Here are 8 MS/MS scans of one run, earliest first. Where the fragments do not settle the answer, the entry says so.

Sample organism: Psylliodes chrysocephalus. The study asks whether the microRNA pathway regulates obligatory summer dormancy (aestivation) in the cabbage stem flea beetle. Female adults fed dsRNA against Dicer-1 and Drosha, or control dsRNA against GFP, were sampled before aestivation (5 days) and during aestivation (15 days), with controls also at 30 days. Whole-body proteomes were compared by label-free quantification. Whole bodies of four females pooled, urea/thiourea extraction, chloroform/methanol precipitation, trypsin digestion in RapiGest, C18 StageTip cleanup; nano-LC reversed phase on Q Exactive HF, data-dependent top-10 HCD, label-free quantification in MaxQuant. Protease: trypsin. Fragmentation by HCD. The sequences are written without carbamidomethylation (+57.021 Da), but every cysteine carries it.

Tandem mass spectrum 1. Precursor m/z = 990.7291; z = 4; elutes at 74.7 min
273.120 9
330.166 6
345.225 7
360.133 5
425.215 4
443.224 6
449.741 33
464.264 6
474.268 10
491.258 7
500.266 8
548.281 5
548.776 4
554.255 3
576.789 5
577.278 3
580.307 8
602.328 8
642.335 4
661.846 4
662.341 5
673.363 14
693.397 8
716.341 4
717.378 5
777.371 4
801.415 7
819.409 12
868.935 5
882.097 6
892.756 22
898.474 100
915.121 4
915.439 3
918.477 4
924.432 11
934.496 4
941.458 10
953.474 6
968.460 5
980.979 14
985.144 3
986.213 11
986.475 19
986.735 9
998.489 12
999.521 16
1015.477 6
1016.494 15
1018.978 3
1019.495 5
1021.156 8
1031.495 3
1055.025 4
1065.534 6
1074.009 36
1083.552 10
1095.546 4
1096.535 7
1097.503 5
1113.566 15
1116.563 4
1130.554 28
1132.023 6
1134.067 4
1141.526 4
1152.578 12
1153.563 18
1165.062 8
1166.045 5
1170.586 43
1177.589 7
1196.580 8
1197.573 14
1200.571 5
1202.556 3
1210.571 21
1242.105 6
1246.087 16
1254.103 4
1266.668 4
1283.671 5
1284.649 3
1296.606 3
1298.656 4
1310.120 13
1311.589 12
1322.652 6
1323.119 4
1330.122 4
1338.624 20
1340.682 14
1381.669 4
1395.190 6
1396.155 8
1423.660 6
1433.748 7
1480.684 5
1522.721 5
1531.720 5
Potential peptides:
* SEILHLCDEVDGLTHQLADLCAQGLGNTPQAQEVAR as its M+1 isotope (near certain)
Assigned peaks:
- 345.225: y3
- 474.268: y4
- 602.328: y5
- 673.363: y6
- 801.415: y7
- 898.474: y8
- 449.741: y8^2
- 999.521: y9
- 500.266: y9^2
- 1113.566: y10
- 1170.586: y11
- 1283.671: y12
- 642.335: y12^2
- 1340.682: y13
- 330.166: b3
- 580.307: b5
- 693.397: b6
- 968.460: b8
- 1097.503: b9
- 1196.580: b10
- 1311.589: b11
- 924.432: b16^2
- 980.979: b17^2
- 1016.494: b18^2
- 1074.009: b19^2
- 716.341: b19^3
- 1130.554: b20^2
- 1210.571: b21^2
- 1246.087: b22^2
- 1310.120: b23^2
- 1338.624: b24^2
- 892.756: b24^3
- 1423.660: b26^2
- 1480.684: b27^2
- 1021.156: b28^3
- 491.258: y9-H2O^2
- 1095.546: y10-H2O
- 1096.535: y10-NH3
- 548.281: y10-H2O^2
- 548.776: y10-NH3^2
- 1152.578: y11-H2O
- 1153.563: y11-NH3
- 576.789: y11-H2O^2
- 577.278: y11-NH3^2
- 661.846: y13-H2O^2
- 662.341: y13-NH3^2
- 915.439: b16-H2O^2
- 1330.122: b24-NH3^2
- 1522.721: b28-NH3^2
- 986.213: p-NH3^4
- 273.120: internal GNT
- 360.133: internal CAQ
- 425.215: internal PQAQ
- 554.255: internal PQAQE
- 1197.573: b10 iso1

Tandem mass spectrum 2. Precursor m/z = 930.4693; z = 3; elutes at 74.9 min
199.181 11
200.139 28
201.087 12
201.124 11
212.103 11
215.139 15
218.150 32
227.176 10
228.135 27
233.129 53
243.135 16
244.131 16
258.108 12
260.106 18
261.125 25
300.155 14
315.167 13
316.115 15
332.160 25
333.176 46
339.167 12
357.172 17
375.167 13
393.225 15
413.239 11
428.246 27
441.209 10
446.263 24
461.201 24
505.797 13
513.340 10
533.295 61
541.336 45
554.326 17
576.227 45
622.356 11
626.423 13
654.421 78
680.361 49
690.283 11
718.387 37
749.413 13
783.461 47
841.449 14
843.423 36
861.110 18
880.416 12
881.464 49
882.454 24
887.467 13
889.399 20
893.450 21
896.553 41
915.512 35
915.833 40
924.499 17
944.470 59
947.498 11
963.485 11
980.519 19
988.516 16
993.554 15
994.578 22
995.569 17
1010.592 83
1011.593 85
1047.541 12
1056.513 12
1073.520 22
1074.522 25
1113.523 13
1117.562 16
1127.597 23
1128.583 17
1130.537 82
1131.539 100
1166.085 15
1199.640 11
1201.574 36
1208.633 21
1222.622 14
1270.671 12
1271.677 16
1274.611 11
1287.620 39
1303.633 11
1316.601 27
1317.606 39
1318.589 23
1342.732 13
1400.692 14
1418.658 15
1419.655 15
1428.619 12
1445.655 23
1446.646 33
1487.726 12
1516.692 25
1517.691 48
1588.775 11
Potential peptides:
* KDALLIEINPYAEDAGETYFSLDAK as its M+3 isotope (near certain)
Assigned peaks:
- 218.150: y2
- 333.176: y3
- 446.263: y4
- 533.295: y5
- 680.361: y6
- 843.423: y7
- 944.470: y8
- 1073.520: y9
- 1130.537: y10
- 1201.574: y11
- 1316.601: y12
- 1445.655: y13
- 1516.692: y14
- 244.131: b2
- 315.167: b3
- 428.246: b4
- 541.336: b5
- 654.421: b6
- 783.461: b7
- 896.553: b8
- 1010.592: b9
- 505.797: b9^2
- 554.326: b10^2
- 200.139: y2-H2O
- 201.124: y2-NH3
- 1113.523: y10-NH3
- 1428.619: y13-NH3
- 993.554: b9-NH3
- 963.485: b18-H2O^2
- 513.340: a5
- 626.423: a6
- 258.108: internal AGE
- 300.155: internal DAL
- 316.115: internal AED
- 332.160: internal PYA
- 375.167: internal NPY
- 413.239: internal DALL
- 461.201: internal PYAE
- 576.227: internal PYAED
- 1011.593: b9 iso1
- 1074.522: y9 iso1
- 1131.539: y10 iso1
- 1317.606: y12 iso1
- 1446.646: y13 iso1
- 1517.691: y14 iso1

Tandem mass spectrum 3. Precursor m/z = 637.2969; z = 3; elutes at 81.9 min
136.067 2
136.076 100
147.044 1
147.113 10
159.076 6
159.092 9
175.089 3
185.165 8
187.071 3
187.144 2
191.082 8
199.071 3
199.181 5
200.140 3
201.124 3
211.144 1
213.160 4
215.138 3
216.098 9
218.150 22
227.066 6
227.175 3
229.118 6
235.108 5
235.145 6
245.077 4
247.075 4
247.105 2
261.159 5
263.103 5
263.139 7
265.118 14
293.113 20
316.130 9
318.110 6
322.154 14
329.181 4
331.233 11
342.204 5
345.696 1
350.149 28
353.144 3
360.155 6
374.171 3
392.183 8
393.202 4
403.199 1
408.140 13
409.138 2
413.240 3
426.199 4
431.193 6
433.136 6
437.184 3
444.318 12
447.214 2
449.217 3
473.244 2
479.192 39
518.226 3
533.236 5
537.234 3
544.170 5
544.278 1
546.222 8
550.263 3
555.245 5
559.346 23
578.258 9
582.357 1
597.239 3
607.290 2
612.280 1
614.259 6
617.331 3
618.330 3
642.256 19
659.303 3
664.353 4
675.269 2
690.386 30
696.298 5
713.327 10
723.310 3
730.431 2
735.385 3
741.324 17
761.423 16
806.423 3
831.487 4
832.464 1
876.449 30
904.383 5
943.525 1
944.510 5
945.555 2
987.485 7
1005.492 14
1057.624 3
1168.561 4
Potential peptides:
* YWEYVYEDAMDLIAK as its M+1 isotope (near certain)
Assigned peaks:
- 147.113: y1
- 218.150: y2
- 331.233: y3
- 444.318: y4
- 559.346: y5
- 690.386: y6
- 345.696: y6^2
- 761.423: y7
- 876.449: y8
- 1005.492: y9
- 1168.561: y10
- 350.149: b2
- 479.192: b3
- 642.256: b4
- 741.324: b5
- 904.383: b6
- 200.140: y2-H2O
- 201.124: y2-NH3
- 987.485: y9-H2O
- 723.310: b5-H2O
- 322.154: a2
- 614.259: a4
- 713.327: a5
- 159.076: internal DA-CO
- 187.071: internal DA
- 199.181: internal LI-CO
- 227.066: internal ED-H2O
- 227.175: internal LI
- 229.118: internal DL
- 235.145: internal YV-CO
- 245.077: internal ED
- 247.075: internal MD
- 263.139: internal YV
- 265.118: internal EY-CO
- 293.113: internal EY
- 316.130: internal WE
- 318.110: internal DAM
- 342.204: internal DLI
- 374.171: internal EYV-H2O
- 392.183: internal EYV
- 408.140: internal YED
- 413.240: internal DLIA
- 426.199: internal YVY
- 431.193: internal AMDL
- 433.136: internal DAMD
- 473.244: internal MDLI
- 555.245: internal EYVY
- 578.258: internal WEYV
- 136.076: Y immonium
- 159.092: W immonium

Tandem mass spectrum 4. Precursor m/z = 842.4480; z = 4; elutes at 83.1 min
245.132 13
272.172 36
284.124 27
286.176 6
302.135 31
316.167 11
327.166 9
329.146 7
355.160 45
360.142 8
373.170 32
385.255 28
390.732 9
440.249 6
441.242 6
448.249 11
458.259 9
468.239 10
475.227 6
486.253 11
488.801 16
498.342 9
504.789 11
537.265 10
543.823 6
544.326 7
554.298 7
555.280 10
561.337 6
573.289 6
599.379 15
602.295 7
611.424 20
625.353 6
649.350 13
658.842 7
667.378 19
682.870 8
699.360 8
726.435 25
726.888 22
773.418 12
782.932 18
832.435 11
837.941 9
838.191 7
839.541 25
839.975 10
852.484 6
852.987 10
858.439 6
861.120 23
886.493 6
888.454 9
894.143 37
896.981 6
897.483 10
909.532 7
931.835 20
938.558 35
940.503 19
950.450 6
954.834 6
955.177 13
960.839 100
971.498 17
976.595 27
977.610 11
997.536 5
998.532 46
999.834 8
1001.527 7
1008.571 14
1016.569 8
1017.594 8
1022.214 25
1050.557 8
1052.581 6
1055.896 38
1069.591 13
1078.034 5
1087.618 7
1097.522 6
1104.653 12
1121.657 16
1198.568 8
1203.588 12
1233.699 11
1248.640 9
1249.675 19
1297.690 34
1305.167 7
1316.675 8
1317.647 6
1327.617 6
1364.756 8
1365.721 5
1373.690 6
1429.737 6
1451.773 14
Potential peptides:
* AETAISLVSTRDEISDLLSMEQHIDLIIPR as its M+1 isotope (near certain)
Assigned peaks:
- 272.172: y2
- 385.255: y3
- 498.342: y4
- 611.424: y5
- 839.541: y7
- 976.595: y8
- 488.801: y8^2
- 1104.653: y9
- 1233.699: y10
- 1364.756: y11
- 682.870: y11^2
- 1451.773: y12
- 782.932: y13^2
- 896.981: y15^2
- 940.503: y16^2
- 861.120: y22^3
- 894.143: y23^3
- 931.835: y24^3
- 960.839: y25^3
- 998.532: y26^3
- 1022.214: y27^3
- 1055.896: y28^3
- 302.135: b3
- 373.170: b4
- 486.253: b5
- 573.289: b6
- 1373.690: b13
- 1001.527: b19^2
- 1087.618: y9-NH3
- 543.823: y9-H2O^2
- 544.326: y9-NH3^2
- 284.124: b3-H2O
- 355.160: b4-H2O
- 468.239: b5-H2O
- 555.280: b6-H2O
- 458.259: a5
- 837.941: p-NH3^4
- 286.176: internal TAI
- 838.191: p-NH3^4 iso1
- 897.483: y15^2 iso1

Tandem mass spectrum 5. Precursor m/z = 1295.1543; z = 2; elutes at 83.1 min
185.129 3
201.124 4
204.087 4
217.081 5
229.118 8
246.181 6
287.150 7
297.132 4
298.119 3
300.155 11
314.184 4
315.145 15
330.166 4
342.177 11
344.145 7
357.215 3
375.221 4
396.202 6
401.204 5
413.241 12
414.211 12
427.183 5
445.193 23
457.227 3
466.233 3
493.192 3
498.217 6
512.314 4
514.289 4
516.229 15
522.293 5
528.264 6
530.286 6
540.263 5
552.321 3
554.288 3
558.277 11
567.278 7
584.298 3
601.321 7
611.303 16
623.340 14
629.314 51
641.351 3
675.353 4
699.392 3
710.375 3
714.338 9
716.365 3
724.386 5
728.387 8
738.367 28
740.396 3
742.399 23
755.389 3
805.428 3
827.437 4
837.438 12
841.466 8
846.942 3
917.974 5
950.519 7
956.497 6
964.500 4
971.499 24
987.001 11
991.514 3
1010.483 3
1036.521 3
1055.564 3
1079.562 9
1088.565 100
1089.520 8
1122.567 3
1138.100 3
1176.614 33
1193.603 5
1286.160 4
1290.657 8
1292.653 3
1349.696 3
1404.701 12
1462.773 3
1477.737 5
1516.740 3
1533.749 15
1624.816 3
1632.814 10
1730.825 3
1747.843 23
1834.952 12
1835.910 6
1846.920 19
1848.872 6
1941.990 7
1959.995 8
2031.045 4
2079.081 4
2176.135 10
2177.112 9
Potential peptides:
* QWVPPFPLFGQVASAHIFTFDGK (very likely)
Assigned peaks:
- 466.233: y4
- 567.278: y5
- 714.338: y6
- 827.437: y7
- 964.500: y8
- 1122.567: y10
- 1193.603: y11
- 1292.653: y12
- 1477.737: y14
- 1624.816: y15
- 1834.952: y17
- 917.974: y17^2
- 991.514: y18^2
- 2079.081: y19
- 2176.135: y20
- 1088.565: y20^2
- 1138.100: y21^2
- 315.145: b2
- 414.211: b3
- 755.389: b6
- 1079.562: y20-H2O^2
- 297.132: b2-H2O
- 298.119: b2-NH3
- 396.202: b3-H2O
- 738.367: b6-NH3
- 287.150: a2
- 1286.160: p-H2O^2
- 552.321: internal PPFPL
- 699.392: internal PPFPLF

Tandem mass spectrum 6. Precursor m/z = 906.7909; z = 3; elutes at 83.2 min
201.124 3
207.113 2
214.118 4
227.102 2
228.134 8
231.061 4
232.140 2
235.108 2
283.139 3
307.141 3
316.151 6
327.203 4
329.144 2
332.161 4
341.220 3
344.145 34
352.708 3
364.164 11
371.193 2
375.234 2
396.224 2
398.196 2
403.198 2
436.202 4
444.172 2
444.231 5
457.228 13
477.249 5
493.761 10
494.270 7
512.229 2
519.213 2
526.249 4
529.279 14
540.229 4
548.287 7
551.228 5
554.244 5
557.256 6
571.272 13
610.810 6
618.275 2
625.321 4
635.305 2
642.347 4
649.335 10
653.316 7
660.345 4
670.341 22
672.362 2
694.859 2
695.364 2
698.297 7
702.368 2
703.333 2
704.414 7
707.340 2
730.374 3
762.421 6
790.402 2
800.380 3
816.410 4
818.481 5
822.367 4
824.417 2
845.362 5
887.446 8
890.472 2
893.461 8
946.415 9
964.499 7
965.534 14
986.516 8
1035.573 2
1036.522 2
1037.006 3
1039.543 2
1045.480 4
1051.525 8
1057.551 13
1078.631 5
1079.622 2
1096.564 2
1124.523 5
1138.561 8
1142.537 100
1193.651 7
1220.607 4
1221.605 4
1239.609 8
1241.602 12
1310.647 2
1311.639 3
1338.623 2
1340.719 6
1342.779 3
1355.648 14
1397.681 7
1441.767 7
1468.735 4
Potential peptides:
* SPTSTTQLAVAYVSATSSAMITALGCK as its M+2 isotope (near certain)
Assigned peaks:
- 307.141: y2
- 364.164: y3
- 477.249: y4
- 548.287: y5
- 649.335: y6
- 762.421: y7
- 893.461: y8
- 964.499: y9
- 1051.525: y10
- 1138.561: y11
- 1239.609: y12
- 1310.647: y13
- 1397.681: y14
- 703.333: b7
- 816.410: b8
- 887.446: b9
- 986.516: b10
- 1057.551: b11
- 1220.607: b12
- 1221.605: y12-H2O
- 557.256: b6-H2O
- 1039.543: b11-H2O
- 1311.639: y13 iso1

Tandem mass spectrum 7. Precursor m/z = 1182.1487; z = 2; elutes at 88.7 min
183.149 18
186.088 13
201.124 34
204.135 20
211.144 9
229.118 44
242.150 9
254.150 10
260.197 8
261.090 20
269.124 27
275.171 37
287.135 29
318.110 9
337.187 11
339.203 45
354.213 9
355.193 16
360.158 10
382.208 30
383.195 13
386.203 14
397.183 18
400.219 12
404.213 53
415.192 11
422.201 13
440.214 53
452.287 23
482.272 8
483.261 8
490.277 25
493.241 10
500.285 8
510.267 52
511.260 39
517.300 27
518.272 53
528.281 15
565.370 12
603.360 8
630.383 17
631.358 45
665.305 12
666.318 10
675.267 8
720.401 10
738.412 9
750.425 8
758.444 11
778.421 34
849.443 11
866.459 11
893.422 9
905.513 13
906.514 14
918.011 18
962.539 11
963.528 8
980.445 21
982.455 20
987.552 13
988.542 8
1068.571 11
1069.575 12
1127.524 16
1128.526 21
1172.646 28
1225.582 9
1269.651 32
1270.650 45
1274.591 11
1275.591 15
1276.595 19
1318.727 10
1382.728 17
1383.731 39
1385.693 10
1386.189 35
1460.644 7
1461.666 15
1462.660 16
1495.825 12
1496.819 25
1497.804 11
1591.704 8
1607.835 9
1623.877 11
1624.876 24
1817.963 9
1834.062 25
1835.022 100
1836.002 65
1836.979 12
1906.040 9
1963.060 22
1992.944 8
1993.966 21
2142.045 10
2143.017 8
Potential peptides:
* QGTIGAPIQ(+0.98)LLSNYFQLIEAGK as its M+1 isotope (toss-up)
* QGTIGAPIQLLSN(+0.98)YFQLIEAGK as its M+1 isotope (toss-up)
Assigned peaks, assuming the first:
- 204.135: y2
- 275.171: y3
- 404.213: y4
- 517.300: y5
- 630.383: y6
- 758.444: y7
- 905.513: y8
- 1068.571: y9
- 1269.651: y11
- 1382.728: y12
- 1495.825: y13
- 1624.876: y14
- 1835.022: y16
- 918.011: y16^2
- 1906.040: y17
- 1963.060: y18
- 186.088: b2
- 287.135: b3
- 400.219: b4
- 528.281: b6
- 738.412: b8
- 386.203: y4-H2O
- 1607.835: y14-NH3
- 1817.963: y16-NH3
- 269.124: b3-H2O
- 382.208: b4-H2O
- 383.195: b4-NH3
- 440.214: b5-NH3
- 510.267: b6-H2O
- 511.260: b6-NH3
- 720.401: b8-H2O
- 849.443: b9-H2O
- 962.539: b10-H2O
- 963.528: b10-NH3
- 500.285: a6
- 1172.646: p-H2O^2
- 183.149: internal PI-CO
- 201.124: internal LS
- 211.144: internal PI
- 242.150: internal QL
- 339.203: internal IGAP
- 906.514: y8 iso1
- 1069.575: y9 iso1
- 1270.650: y11 iso1
- 1383.731: y12 iso1
- 1496.819: y13 iso1

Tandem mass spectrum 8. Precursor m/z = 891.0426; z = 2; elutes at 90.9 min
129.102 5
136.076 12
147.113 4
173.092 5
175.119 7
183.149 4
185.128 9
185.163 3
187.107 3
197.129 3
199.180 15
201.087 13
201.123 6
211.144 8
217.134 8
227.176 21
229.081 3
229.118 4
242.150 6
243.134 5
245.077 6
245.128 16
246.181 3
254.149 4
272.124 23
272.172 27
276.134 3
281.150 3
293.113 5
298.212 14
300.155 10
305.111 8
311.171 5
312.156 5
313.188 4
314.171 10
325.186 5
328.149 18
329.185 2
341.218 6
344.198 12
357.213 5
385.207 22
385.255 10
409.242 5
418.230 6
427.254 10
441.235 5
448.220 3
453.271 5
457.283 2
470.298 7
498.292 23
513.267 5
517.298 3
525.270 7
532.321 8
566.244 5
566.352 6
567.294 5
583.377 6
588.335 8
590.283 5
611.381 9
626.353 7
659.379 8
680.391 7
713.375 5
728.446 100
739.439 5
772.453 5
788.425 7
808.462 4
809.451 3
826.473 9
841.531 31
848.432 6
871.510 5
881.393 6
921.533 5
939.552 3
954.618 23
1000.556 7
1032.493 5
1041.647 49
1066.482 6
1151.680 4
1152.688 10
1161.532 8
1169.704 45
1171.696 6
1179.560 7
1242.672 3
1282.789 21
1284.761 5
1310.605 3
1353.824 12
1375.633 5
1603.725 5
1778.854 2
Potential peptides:
* LLAEALQSLIPVFIPR as its M+1 isotope (near certain)
Assigned peaks:
- 175.119: y1
- 272.172: y2
- 385.255: y3
- 532.321: y4
- 728.446: y6
- 841.531: y7
- 954.618: y8
- 1041.647: y9
- 1169.704: y10
- 1282.789: y11
- 1353.824: y12
- 227.176: b2
- 298.212: b3
- 427.254: b4
- 498.292: b5
- 611.381: b6
- 739.439: b7
- 826.473: b8
- 939.552: b9
- 1152.688: y10-NH3
- 409.242: b4-H2O
- 808.462: b8-H2O
- 921.533: b9-H2O
- 199.180: a2
- 470.298: a5
- 173.092: internal AE-CO
- 183.149: internal IP-CO
- 185.128: internal LA
- 197.129: internal PV
- 201.087: internal AE
- 201.123: internal SL
- 211.144: internal IP
- 242.150: internal LQ
- 272.124: internal AEA
- 313.188: internal ALQ
- 314.171: internal LAE
- 344.198: internal PVF
- 385.207: internal LAEA
- 457.283: internal IPVF